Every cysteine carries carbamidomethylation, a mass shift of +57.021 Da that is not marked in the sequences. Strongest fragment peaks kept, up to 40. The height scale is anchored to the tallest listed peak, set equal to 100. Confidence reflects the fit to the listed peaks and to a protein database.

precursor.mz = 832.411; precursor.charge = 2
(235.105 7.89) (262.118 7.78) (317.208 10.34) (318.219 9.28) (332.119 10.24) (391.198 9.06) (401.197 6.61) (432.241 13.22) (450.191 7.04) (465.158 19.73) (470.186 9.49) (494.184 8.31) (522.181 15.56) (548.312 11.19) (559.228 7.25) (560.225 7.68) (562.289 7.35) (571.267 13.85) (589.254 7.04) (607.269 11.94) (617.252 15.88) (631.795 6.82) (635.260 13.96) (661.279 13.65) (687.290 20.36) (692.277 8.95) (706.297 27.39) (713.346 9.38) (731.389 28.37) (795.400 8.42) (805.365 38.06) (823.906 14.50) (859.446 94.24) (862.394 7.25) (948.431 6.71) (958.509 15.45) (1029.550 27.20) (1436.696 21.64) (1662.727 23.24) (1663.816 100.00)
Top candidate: FSDDGLAVGAGLEDLGK (0.99)
Chemical formula: C72H114N18O27
Calculated monoisotopic mass: 1662.8101 Da
Matched intensity: 53%
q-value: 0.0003
Measured neutral mass: 1662.807 Da
Termini: one end was not made by the enzyme
Order not shown by the fragments: F1-S2, G11-E13, D14-K17
Marked peaks: y(4) 432.241, y(7) 731.389, y(9) 859.446, y(10) 958.509, y(11) 1029.550, b(2) 235.105, b(4) 465.158, b(5) 522.181, b(6) 635.260, b(7) 706.297, b(8) 805.365, b(9) 862.394, b(3)-H2O 332.119, b(6)-H2O 617.252, a(5) 494.184, a(6) 607.269, p-NH3(2+) 823.906

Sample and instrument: Peptides were produced with trypsin as the protease.